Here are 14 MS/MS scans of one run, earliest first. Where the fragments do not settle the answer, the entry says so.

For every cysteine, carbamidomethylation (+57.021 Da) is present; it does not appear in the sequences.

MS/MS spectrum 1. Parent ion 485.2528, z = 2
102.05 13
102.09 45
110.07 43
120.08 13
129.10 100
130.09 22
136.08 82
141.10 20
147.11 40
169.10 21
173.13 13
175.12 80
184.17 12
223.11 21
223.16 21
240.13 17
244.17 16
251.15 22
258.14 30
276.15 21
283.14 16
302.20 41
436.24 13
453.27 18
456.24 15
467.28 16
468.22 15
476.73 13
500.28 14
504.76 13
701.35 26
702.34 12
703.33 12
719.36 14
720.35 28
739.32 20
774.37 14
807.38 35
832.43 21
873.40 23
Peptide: HLQDSLEK - low, 60%; else HISNLEEK - very low, 35%
Different peptides fit this precursor.
Fragment ions (first sequence):
m/z 102.05: E immonium
m/z 110.07: H immonium
m/z 129.10: y1-H2O
m/z 130.09: y1-NH3
m/z 147.11: y1
m/z 223.16: a2
m/z 251.15: b2
m/z 258.14: y2-H2O
m/z 276.15: y2
m/z 701.35: y6-H2O
m/z 719.36: y6
m/z 832.43: y7

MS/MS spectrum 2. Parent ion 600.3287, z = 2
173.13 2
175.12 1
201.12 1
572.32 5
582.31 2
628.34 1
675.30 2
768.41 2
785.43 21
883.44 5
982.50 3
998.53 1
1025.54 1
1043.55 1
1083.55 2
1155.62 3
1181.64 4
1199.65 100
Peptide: VTVDGRPVSGGR - high, 90%
Calculated monoisotopic mass: 1198.6418 Da
Bond coverage: 4 of 11
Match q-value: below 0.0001
Protein: Uncharacterized protein (g.18630, A0A1B6FTU5)
Fragment ions:
m/z 173.13: a2
m/z 175.12: y1
m/z 201.12: b2
m/z 572.32: y6
m/z 628.34: b6
m/z 768.41: y8-NH3
m/z 785.43: y8
m/z 883.44: y9-NH3
m/z 982.50: y10-NH3
m/z 1025.54: b11
m/z 1083.55: y11-NH3
m/z 1199.65: precursor

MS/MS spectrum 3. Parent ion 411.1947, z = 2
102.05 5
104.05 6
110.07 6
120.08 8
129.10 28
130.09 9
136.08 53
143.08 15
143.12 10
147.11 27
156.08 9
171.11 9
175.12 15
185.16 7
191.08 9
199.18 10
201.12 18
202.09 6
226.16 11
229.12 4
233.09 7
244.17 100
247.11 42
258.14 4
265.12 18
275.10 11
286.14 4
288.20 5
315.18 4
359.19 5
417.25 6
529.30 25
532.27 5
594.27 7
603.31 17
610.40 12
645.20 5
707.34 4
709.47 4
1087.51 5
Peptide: SMADELR - high, 90%
Calculated monoisotopic mass: 820.3749 Da
Bond coverage: 5 of 6
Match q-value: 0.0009
Fragment ions:
m/z 102.05: E immonium
m/z 104.05: M immonium
m/z 175.12: y1
m/z 191.08: a2
m/z 288.20: y2
m/z 417.25: y3
m/z 532.27: y4
m/z 603.31: y5

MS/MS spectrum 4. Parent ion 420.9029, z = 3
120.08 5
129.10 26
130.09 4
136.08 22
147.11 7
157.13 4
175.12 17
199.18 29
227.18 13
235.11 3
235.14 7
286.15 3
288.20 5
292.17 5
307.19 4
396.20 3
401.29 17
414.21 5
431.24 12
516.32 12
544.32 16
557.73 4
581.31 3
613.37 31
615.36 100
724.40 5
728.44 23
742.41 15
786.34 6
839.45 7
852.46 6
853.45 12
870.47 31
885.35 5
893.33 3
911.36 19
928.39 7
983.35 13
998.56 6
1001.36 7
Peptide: VYKQEPDLIR - very high, 99%
Calculated monoisotopic mass: 1259.6874 Da
Bond coverage: 8 of 9
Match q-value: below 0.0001
Fragment ions:
m/z 136.08: Y immonium
m/z 175.12: y1
m/z 235.14: a2
m/z 288.20: y2
m/z 307.19: y5++
m/z 401.29: y3
m/z 516.32: y4
m/z 613.37: y5
m/z 724.40: y6-H2O
m/z 742.41: y6
m/z 852.46: y7-H2O
m/z 853.45: y7-NH3
m/z 870.47: y7
m/z 998.56: y8

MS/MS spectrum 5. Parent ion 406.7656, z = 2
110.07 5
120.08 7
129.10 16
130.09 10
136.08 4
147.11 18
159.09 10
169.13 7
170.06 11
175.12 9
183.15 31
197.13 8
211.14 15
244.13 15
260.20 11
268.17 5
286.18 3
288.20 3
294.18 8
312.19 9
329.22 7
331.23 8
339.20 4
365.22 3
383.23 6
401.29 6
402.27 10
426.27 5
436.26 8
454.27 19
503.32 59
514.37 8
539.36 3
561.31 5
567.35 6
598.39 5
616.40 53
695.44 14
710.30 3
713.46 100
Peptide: VPLTAALK - very high, 99%
Calculated monoisotopic mass: 811.5167 Da
Bond coverage: 7 of 7
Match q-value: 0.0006
Fragment ions:
m/z 129.10: y1-H2O
m/z 130.09: y1-NH3
m/z 147.11: y1
m/z 169.13: a2
m/z 183.15: internal PL-CO
m/z 197.13: b2
m/z 211.14: internal PL
m/z 244.13: internal TAA
m/z 260.20: y2
m/z 268.17: internal LTA-H2O
m/z 286.18: internal LTA
m/z 294.18: internal PLT-H2O
m/z 312.19: internal PLT
m/z 331.23: y3
m/z 383.23: internal PLTA
m/z 402.27: y4
m/z 454.27: internal PLTAA
m/z 503.32: y5
m/z 567.35: internal PLTAAL
m/z 598.39: y6-H2O
m/z 616.40: y6
m/z 695.44: y7-H2O
m/z 713.46: y7

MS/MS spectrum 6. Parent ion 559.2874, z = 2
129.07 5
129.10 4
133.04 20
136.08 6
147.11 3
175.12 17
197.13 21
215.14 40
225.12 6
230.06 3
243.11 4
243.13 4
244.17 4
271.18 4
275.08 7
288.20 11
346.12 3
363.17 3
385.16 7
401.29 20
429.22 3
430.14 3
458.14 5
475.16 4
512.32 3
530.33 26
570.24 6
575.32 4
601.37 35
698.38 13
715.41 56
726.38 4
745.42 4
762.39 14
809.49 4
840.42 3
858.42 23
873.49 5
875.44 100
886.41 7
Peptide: EICNAEILR - very high, 99%
Calculated monoisotopic mass: 1116.5597 Da
Bond coverage: 7 of 8
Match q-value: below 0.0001
Protein: Autophagy-related protein 16 domain-containing protein (g.23178, A0A1B6H368)
Fragment ions:
m/z 133.04: C(cam) immonium
m/z 175.12: y1
m/z 215.14: a2
m/z 225.12: b2-H2O
m/z 243.13: b2
m/z 271.18: y2-NH3
m/z 275.08: internal CN
m/z 288.20: y2
m/z 346.12: internal CNA
m/z 385.16: b3-H2O
m/z 401.29: y3
m/z 429.22: y7-H2O++
m/z 475.16: internal CNAE
m/z 512.32: y4-H2O
m/z 530.33: y4
m/z 570.24: b5-H2O
m/z 601.37: y5
m/z 698.38: y6-NH3
m/z 715.41: y6
m/z 858.42: y7-NH3
m/z 875.44: y7

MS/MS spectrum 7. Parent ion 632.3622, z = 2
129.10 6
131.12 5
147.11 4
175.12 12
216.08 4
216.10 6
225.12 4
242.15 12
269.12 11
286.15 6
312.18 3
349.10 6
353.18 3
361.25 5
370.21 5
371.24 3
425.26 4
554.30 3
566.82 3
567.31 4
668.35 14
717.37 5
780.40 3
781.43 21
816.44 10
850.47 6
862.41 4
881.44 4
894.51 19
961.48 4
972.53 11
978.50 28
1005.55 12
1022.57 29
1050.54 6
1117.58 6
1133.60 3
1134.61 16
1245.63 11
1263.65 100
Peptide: LQQLLNELHR - very high, 99%
Calculated monoisotopic mass: 1262.7095 Da
Bond coverage: 8 of 9
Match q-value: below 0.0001
Protein: VWFA domain-containing protein (g.33904, A0A1B6GTQ8)
Fragment ions:
m/z 175.12: y1
m/z 225.12: b2-NH3
m/z 242.15: b2
m/z 312.18: y2
m/z 353.18: b3-NH3
m/z 370.21: b3
m/z 425.26: y3
m/z 554.30: y4
m/z 566.82: y9-H2O++
m/z 668.35: y5
m/z 781.43: y6
m/z 894.51: y7
m/z 1005.55: y8-NH3
m/z 1022.57: y8
m/z 1133.60: y9-NH3

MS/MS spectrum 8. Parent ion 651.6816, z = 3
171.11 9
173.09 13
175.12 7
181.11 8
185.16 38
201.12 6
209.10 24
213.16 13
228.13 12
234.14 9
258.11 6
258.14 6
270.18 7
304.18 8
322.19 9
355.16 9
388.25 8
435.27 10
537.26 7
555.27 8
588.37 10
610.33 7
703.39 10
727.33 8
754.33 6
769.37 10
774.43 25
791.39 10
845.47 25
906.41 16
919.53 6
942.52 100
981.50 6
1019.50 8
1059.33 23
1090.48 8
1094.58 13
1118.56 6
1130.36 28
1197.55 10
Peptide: VIGEAANGPTTPAADSILQK - high, 90%
Calculated monoisotopic mass: 1952.0215 Da
Bond coverage: 8 of 19
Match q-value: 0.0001
Protein: glutamate dehydrogenase [NAD(P)(+)] (g.38280, A0A1B6EWB4)
Fragment ions:
m/z 171.11: internal IG
m/z 185.16: a2
m/z 201.12: internal SI
m/z 213.16: b2
m/z 258.11: internal GEA
m/z 258.14: y2-NH3
m/z 270.18: b3
m/z 355.16: internal PAAD
m/z 388.25: y3
m/z 555.27: internal PAADSI
m/z 588.37: y5
m/z 703.39: y6
m/z 774.43: y7
m/z 845.47: y8
m/z 942.52: y9

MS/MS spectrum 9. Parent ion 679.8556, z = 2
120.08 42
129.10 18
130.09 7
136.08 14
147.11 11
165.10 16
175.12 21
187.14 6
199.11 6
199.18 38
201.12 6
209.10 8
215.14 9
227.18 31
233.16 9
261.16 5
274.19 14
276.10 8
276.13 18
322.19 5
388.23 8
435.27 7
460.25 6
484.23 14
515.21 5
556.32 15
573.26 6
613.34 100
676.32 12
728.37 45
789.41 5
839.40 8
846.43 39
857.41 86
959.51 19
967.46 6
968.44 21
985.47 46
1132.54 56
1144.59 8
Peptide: LLFQEDGPANVR - very high, 99%
Calculated monoisotopic mass: 1357.6990 Da
Bond coverage: 9 of 11
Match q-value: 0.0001
Protein: Neurexin-4 (g.38874, A0A1B6GVV5)
Fragment ions:
m/z 120.08: F immonium
m/z 175.12: y1
m/z 199.18: a2
m/z 227.18: b2
m/z 233.16: internal LF-CO
m/z 261.16: internal LF
m/z 274.19: y2
m/z 276.13: internal FQ
m/z 388.23: y3
m/z 484.23: y9-H2O++
m/z 556.32: y5
m/z 613.34: y6
m/z 728.37: y7
m/z 839.40: y8-H2O
m/z 857.41: y8
m/z 967.46: y9-H2O
m/z 968.44: y9-NH3
m/z 985.47: y9
m/z 1132.54: y10

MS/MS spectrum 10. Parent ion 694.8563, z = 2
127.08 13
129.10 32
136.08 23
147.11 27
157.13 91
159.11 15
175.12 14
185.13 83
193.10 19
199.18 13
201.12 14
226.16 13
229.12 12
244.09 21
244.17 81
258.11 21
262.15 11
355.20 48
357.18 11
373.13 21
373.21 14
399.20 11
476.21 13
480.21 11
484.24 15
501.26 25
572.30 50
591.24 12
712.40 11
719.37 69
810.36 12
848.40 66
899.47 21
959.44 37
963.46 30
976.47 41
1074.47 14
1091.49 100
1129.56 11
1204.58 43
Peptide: ALLDQEFAQEPK - very high, 99%
Calculated monoisotopic mass: 1387.6983 Da
Bond coverage: 10 of 11
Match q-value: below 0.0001
Protein: Alpha-carbonic anhydrase domain-containing protein (g.42335, A0A1B6GWV9)
Fragment ions:
m/z 129.10: y1-H2O
m/z 147.11: y1
m/z 157.13: a2
m/z 185.13: b2
m/z 201.12: internal LD-CO
m/z 226.16: y2-H2O
m/z 229.12: internal LD
m/z 244.09: internal DQ
m/z 244.17: y2
m/z 258.11: internal QE
m/z 355.20: y3-H2O
m/z 357.18: internal LDQ
m/z 373.13: internal DQE
m/z 373.21: y3
m/z 476.21: internal QEFA
m/z 484.24: y4-NH3
m/z 501.26: y4
m/z 572.30: y5
m/z 719.37: y6
m/z 848.40: y7
m/z 959.44: y8-NH3
m/z 976.47: y8
m/z 1074.47: y9-NH3
m/z 1091.49: y9
m/z 1204.58: y10

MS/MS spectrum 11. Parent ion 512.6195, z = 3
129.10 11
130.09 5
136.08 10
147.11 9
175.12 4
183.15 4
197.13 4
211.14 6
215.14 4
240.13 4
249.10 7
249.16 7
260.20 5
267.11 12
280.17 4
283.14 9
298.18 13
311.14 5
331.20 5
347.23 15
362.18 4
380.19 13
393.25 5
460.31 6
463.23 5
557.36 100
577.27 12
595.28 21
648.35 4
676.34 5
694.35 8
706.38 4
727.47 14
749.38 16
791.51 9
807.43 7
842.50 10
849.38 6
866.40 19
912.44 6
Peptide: EHITNVDGIPLSLK - very high, 99%
Calculated monoisotopic mass: 1534.8355 Da
Bond coverage: 11 of 13
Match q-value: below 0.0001
Protein: Uncharacterized protein (g.10496, A0A1B6FNT3)
Fragment ions:
m/z 129.10: y1-H2O
m/z 130.09: y1-NH3
m/z 147.11: y1
m/z 183.15: internal IP-CO
m/z 197.13: internal IT-H2O
m/z 211.14: internal IP
m/z 215.14: internal IT
m/z 249.10: b2-H2O
m/z 260.20: y2
m/z 267.11: b2
m/z 280.17: internal PLS-H2O
m/z 298.18: internal PLS
m/z 347.23: y3
m/z 362.18: b3-H2O
m/z 380.19: b3
m/z 460.31: y4
m/z 463.23: b4-H2O
m/z 557.36: y5
m/z 577.27: b5-H2O
m/z 595.28: b5
m/z 676.34: b6-H2O
m/z 694.35: b6
m/z 727.47: y7
m/z 842.50: y8
m/z 849.38: b8-NH3
m/z 866.40: b8

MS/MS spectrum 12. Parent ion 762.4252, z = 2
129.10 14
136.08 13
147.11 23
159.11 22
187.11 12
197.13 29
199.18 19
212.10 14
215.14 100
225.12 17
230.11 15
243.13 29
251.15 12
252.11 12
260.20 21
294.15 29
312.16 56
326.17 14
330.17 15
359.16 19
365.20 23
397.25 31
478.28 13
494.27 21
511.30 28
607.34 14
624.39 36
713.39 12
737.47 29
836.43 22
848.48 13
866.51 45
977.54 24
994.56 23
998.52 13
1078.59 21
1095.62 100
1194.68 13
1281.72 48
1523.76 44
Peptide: EISVTQEILNHIK - very high, 99%
Calculated monoisotopic mass: 1522.8355 Da
Bond coverage: 11 of 12
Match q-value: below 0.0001
Fragment ions:
m/z 129.10: y1-H2O
m/z 147.11: y1
m/z 159.11: internal SV-CO
m/z 187.11: internal SV
m/z 212.10: internal TQ-H2O
m/z 215.14: a2
m/z 225.12: b2-H2O
m/z 230.11: internal TQ
m/z 243.13: b2
m/z 251.15: internal HI
m/z 252.11: internal NH
m/z 260.20: y2
m/z 312.16: b3-H2O
m/z 330.17: b3
m/z 365.20: internal LNH
m/z 397.25: y3
m/z 478.28: internal ILNH
m/z 494.27: y4-NH3
m/z 511.30: y4
m/z 624.39: y5
m/z 737.47: y6
m/z 866.51: y7
m/z 977.54: y8-NH3
m/z 994.56: y8
m/z 1078.59: y9-NH3
m/z 1095.62: y9
m/z 1194.68: y10
m/z 1281.72: y11

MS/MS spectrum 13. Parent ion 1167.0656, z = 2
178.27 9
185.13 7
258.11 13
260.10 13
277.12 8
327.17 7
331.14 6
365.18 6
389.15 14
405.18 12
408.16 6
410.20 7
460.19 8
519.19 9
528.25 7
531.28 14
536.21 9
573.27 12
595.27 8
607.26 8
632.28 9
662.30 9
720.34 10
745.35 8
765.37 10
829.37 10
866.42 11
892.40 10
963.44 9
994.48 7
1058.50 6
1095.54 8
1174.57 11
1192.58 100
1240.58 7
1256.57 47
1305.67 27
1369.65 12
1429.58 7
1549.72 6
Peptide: LAMQEFMILPTGATSFTEAM(ox)K - high, 90%
Calculated monoisotopic mass: 2332.1153 Da
Bond coverage: 8 of 20
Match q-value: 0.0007
Protein: Enolase (g.32430, A0A1B6FWI2)
Fragment ions:
m/z 185.13: b2
m/z 277.12: y2-NH3
m/z 327.17: internal PTGA
m/z 331.14: internal AMQ
m/z 365.18: y3
m/z 389.15: internal MQE
m/z 405.18: internal QEF
m/z 408.16: internal EFM
m/z 460.19: internal AMQE
m/z 531.28: y5-CH4SO
m/z 536.21: internal MQEF
m/z 573.27: b5
m/z 595.27: y5
m/z 720.34: b6
m/z 829.37: y7
m/z 866.42: y8-CH4SO
m/z 994.48: y10-CH4SO
m/z 1192.58: y12-CH4SO
m/z 1256.57: y12
m/z 1305.67: y13-CH4SO
m/z 1369.65: y13

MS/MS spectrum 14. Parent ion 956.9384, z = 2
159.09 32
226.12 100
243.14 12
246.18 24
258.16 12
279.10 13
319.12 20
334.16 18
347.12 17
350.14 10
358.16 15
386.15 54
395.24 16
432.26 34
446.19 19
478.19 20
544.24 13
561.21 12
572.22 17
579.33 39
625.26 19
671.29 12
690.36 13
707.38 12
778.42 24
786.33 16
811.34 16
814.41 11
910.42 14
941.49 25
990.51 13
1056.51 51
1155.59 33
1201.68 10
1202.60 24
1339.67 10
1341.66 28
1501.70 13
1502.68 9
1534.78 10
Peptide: ADPQCWVDYAQFWVK - very high, 99%
Calculated monoisotopic mass: 1911.8614 Da
Bond coverage: 10 of 14
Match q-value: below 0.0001
Protein: Tetratricopeptide repeat protein 18 (g.25159, A0A1B6GW01)
Fragment ions:
m/z 159.09: W immonium
m/z 226.12: internal PQ
m/z 246.18: y2
m/z 279.10: internal DY
m/z 319.12: internal CW-CO
m/z 334.16: internal FW
m/z 347.12: internal CW
m/z 350.14: internal DYA
m/z 386.15: internal PQC
m/z 432.26: y3
m/z 446.19: internal CWV
m/z 478.19: internal DYAQ
m/z 561.21: internal CWVD
m/z 579.33: y4
m/z 690.36: y5-NH3
m/z 707.38: y5
m/z 778.42: y6
m/z 786.33: internal PQCWVD
m/z 941.49: y7
m/z 1056.51: y8
m/z 1155.59: y9
m/z 1341.66: y10
m/z 1501.70: y11

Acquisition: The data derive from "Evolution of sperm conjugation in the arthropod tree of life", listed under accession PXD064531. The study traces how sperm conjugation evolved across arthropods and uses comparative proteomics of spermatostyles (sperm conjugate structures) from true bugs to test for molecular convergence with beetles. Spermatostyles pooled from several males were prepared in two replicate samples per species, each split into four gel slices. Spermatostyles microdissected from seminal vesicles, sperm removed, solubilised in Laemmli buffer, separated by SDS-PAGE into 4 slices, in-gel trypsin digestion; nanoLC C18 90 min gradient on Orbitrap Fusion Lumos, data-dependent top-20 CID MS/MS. The sample: organism: Cuerna striata; material: spermatostyles (pooled from several males); extract: SDS-PAGE gel slice, in-gel tryptic digest; fraction: gel slice 2. The peptides come from proteins digested with trypsin. The instrument in this experiment was Orbitrap Fusion Lumos.